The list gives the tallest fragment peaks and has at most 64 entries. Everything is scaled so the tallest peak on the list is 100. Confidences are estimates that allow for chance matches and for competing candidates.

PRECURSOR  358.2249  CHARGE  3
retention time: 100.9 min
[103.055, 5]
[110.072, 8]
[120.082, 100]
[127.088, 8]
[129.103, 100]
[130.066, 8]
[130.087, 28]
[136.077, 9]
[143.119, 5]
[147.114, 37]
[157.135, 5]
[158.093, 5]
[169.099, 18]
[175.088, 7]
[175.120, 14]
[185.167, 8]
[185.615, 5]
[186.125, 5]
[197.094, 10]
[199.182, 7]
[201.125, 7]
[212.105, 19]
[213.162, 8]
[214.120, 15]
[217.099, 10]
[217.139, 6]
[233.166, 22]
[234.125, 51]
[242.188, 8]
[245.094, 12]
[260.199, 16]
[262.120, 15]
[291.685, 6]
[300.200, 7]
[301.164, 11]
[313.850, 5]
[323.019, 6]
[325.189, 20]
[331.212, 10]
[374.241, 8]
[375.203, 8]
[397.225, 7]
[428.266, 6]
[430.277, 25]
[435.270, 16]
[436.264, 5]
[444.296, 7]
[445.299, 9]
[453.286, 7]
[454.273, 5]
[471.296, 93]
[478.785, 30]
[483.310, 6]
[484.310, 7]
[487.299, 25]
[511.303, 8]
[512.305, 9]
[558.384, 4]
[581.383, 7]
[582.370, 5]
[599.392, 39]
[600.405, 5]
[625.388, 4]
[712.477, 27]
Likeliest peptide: VNFLKPNLK (very strong, 99%)
Modified residues: none
Chemical formula: C51H85N13O12
Precursor mass error: +8.2 ppm
Matched intensity: 70%
Backbone bonds with an ion: 8 of 8
Protein match: Phosphatidylinositide phosphatase SAC2 (INPP5F, Q9Y2H2)
Organism: Homo sapiens
Residues the ladder does not order: none
Explained peaks:
[103.055, 5] n/a
[110.072, 8] n/a
[120.082, 100] imm(F)
[127.088, 8] n/a
[129.103, 100] y1-H2O
[130.066, 8] n/a
[130.087, 28] y1-NH3
[136.077, 9] n/a
[143.119, 5] n/a
[147.114, 37] y1
[157.135, 5] n/a
[158.093, 5] n/a
[169.099, 18] n/a
[175.088, 7] n/a
[175.120, 14] n/a
[185.167, 8] n/a
[185.615, 5] n/a
[186.125, 5] a2
[197.094, 10] b2-NH3
[199.182, 7] n/a
[201.125, 7] n/a
[212.105, 19] int. PN
[213.162, 8] n/a
[214.120, 15] b2
[217.099, 10] n/a
[217.139, 6] n/a
[233.166, 22] n/a
[234.125, 51] int. NF-CO
[242.188, 8] y2-H2O
[245.094, 12] n/a
[260.199, 16] y2
[262.120, 15] int. NF
[291.685, 6] y5-NH3^2
[300.200, 7] y5^2
[301.164, 11] n/a
[313.850, 5] n/a
[323.019, 6] n/a
[325.189, 20] int. PNL
[331.212, 10] n/a
[374.241, 8] y3
[375.203, 8] int. NFL
[397.225, 7] n/a
[428.266, 6] n/a
[430.277, 25] y7^2
[435.270, 16] n/a
[436.264, 5] n/a
[444.296, 7] n/a
[445.299, 9] n/a
[453.286, 7] y4-H2O
[454.273, 5] y4-NH3
[471.296, 93] y4
[478.785, 30] y8-NH3^2
[483.310, 6] n/a
[484.310, 7] n/a
[487.299, 25] y8^2
[511.303, 8] n/a
[512.305, 9] n/a
[558.384, 4] n/a
[581.383, 7] n/a
[582.370, 5] y5-NH3
[599.392, 39] y5
[600.405, 5] n/a
[625.388, 4] n/a
[712.477, 27] y6

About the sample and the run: The sample was prepared from Homo sapiens. Recorded for this sample: material: cell line; strain: TYKNU. The digestion used trypsin. Spectra were acquired by HCD fragmentation.